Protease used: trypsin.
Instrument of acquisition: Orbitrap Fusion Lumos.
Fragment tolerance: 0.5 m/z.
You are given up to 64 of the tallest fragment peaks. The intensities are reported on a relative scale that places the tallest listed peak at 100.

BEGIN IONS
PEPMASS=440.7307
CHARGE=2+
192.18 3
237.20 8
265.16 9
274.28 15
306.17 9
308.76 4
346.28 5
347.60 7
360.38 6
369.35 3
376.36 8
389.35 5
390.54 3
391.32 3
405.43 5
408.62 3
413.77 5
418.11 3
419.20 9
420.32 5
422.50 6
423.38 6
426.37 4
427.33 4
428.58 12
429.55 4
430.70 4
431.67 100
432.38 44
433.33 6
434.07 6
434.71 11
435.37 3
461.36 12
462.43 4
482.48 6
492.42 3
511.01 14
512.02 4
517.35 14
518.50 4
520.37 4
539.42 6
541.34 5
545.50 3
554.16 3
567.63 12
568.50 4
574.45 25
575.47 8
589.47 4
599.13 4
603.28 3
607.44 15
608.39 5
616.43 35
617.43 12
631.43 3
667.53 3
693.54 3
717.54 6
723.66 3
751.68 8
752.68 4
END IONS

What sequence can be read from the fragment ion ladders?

The neutral mass is 879.447 Da for the 2+ precursor at m/z 440.7307.

Take water plus a proton (19.018) as the start and read the y series from the C-terminus:
y2 274.28: +255.26 = a gap that may be R + V (this step gives no order)
y3 389.35: +115.07 = D
y4 517.35: +128.00 = K/Q
y5 616.43: +99.08 = V
y6 717.54: +101.11 = T
Taking the last y ion from MH+ leaves 162.91 = Y

b series (read from the N-terminus; start 1.007, a proton):
b2 265.16: +264.15 = a gap that may be T + Y (this step gives no order)
b? 607.44: +342.28 = a gap that may be R + W (this step gives no order)
Remaining mass between the last b ion and MH+ - H2O: 255.00 = a gap that may be R + V (this step gives no order)

These singly charged ions give only part of the sequence: YTV(K/Q)D[255.26].

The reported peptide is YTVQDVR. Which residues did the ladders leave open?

Gap 255.26 -> VR (255.170)
The peptide's calculated mass is 879.445 Da.

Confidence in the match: 98%
Fragment matches: 274.28 = y2 | 389.35 = y3 | 517.35 = y4 | 616.43 = y5 | 717.54 = y6 | 265.16 = b2 | 607.44 = b5 | 346.28 = b3-H2O | 237.20 = a2 | 431.67 = parent-H2O(2+) | 518.50 = y4 iso1 | 608.39 = b5 iso1 | 617.43 = y5 iso1